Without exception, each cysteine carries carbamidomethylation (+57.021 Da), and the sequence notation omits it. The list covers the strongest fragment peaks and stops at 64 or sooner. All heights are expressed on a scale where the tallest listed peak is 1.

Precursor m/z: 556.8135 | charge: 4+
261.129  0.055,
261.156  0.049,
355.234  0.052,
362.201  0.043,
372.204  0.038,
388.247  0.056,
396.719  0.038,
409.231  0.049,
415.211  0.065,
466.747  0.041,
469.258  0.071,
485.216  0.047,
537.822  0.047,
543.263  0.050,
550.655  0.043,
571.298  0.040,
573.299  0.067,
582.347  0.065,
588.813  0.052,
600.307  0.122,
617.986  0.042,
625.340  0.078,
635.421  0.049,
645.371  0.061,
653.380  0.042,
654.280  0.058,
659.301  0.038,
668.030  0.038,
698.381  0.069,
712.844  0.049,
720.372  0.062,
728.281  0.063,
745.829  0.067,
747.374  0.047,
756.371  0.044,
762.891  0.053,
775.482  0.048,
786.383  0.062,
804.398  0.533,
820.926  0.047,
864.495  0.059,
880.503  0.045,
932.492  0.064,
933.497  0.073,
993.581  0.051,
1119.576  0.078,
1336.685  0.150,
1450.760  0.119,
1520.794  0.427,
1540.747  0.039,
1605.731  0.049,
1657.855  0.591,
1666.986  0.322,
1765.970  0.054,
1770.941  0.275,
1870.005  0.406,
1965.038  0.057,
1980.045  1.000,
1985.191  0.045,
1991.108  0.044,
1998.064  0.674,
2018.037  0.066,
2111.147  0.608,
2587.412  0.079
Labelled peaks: 355.234 (b3+), 362.201 (y3+), 372.204 (internal WKG), 388.247 (b7++), 466.747 (y8++), 600.307 (y5+), 747.374 (y6+), 775.482 (b7+), 786.383 (y7-H2O+), 804.398 (y7+), 820.926 (y14-NH3++), 932.492 (y8+), 933.497 (y8+ iso1), 1336.685 (y11+), 1520.794 (y13+), 1657.855 (y14+), 1770.941 (y15+), 1870.005 (y16+), 1980.045 (y17-H2O+), 1991.108 (b17+), 1998.064 (y17+), 2111.147 (y18+)
Proposed sequence: LLQVLHALFAWKGFTHQSK
How sure: confident, 99%
Modifications: none; Precursor mass error: -3.0 ppm; Source protein: Fanconi anemia group D2 protein homolog (Fancd2, Q80V62); Location: 1063-1081; Precursor neutral mass: 2223.225 Da; Stretches of unproven order: F9-W11, T15-H16, S18-K19

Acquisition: The sample material stems from Mus musculus. Conditions of this sample: treatment: proximity-dependent biotinylation of Lima1 interactors; extract: anti-biotin antibody enrichment of biotinylated peptides. The protease here was trypsin. What were the spectra measured on? timsTOF Pro. Fragment m/z values are singly charged equivalents where a charge could be assigned, and as recorded otherwise.